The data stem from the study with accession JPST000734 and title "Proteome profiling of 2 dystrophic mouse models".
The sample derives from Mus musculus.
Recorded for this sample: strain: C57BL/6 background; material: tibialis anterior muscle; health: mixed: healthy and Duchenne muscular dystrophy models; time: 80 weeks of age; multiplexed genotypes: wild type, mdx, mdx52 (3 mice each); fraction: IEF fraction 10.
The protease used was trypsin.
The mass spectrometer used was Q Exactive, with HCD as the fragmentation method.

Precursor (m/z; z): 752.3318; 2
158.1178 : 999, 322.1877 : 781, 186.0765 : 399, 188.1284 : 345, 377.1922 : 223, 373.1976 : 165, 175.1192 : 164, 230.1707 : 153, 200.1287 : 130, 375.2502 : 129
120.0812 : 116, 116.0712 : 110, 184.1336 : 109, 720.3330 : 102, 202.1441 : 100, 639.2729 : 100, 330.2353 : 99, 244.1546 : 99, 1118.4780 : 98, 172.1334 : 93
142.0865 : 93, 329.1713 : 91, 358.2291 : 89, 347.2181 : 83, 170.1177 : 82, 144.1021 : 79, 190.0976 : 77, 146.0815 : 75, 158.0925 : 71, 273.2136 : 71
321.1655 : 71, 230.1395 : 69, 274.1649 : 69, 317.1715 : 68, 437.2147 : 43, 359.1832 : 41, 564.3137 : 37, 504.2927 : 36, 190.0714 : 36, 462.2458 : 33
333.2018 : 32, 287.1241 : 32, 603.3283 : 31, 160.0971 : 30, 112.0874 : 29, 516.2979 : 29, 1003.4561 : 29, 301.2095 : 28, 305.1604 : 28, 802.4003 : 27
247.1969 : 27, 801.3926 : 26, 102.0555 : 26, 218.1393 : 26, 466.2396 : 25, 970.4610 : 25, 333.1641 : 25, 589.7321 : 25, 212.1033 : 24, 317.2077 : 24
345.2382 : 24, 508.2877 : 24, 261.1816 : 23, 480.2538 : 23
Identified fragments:
| m/z | ion |
|---|---|
| 175.1192 | y1 |
| 322.1877 | y2 |
| 437.2147 | y3 |
| 639.2729 | y5 |
| 358.2291 | b1 |
| 516.2979 | b3 |
| 603.3283 | b4 |
| 158.0925 | y1-NH3 |
| 305.1604 | y2-NH3 |
| 801.3926 | b6-CH4SO |
| 1003.4561 | b8-CH4SO |
| 1118.4780 | b9-CH4SO |
| 330.2353 | a1 |
| 720.3330 | prec-CH4SO++ |
| 112.0874 | imm(R-NH3) |
| 120.0812 | imm(F) |
| 230.1707 | cleaved tag |
Peptide: [TMT6plex]-QTGSM[Oxidation]DSDDFR 99%
Modifications: a TMT 6/10/11-plex tag on the N-terminus and oxidation on M5
Chemical formula: C57[13C]4H95N16[15N]O25S
Mass error: -1.3 ppm
Share of listed intensity explained: 31%
Cleavages seen: 7 of 10
Organism: Mus musculus
Neutral mass: 1502.649 Da
Order taken from the database: T2-G3, M5-D6, S7-D8